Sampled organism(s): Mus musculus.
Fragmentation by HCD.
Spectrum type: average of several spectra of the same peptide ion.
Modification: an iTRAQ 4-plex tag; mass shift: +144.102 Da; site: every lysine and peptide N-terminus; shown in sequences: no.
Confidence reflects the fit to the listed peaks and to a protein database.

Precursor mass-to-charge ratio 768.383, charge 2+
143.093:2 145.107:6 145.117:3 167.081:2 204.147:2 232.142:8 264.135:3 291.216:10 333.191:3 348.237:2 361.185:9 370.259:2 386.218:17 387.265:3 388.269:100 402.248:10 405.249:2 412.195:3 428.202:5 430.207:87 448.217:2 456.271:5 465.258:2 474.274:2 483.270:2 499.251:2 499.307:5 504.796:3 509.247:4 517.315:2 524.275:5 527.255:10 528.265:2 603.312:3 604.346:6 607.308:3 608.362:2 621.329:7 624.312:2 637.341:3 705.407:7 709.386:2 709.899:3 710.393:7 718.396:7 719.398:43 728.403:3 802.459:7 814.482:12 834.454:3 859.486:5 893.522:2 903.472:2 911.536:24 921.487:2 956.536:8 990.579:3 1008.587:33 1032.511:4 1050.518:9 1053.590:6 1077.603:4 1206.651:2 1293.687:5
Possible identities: {"SES[Phospho]PPPLSEPK": 0.99}
Modified residues: phosphorylation on S3
Chemical formula: C59[13C]6H107N14[15N]2O24P
Theoretical neutral mass: 1534.7524 Da
Explained intensity: 75%
Source protein: Bromodomain-containing protein 3 (Brd3, Q8K2F0)
Protein positions: 260-270
Marked peaks: 145.107 is intact tag, 204.147 is a1, 232.142 is b1, 291.216 is y1, 333.191 is a2, 361.185 is b2, 370.259 is y2-H2O, 388.269 is y2, 405.249 is PPPL internal, 430.207 is b3-H3PO4, 456.271 is y7++, 499.307 is y3-H2O, 504.796 is y8++, 517.315 is y3, 524.275 is PPLSE internal, 527.255 is b4-H3PO4, 528.265 is b4-H3PO4 M+1, 604.346 is y4, 621.329 is PPPLSE internal, 624.312 is b5-H3PO4, 719.398 is p-H3PO4++, 814.482 is y6, 834.454 is b7-H3PO4, 893.522 is y7-H2O, 911.536 is y7, 921.487 is b8-H3PO4, 990.579 is y8-H2O, 1008.587 is y8, 1050.518 is b9-H3PO4, 1077.603 is y9-H3PO4, 1206.651 is y10-H3PO4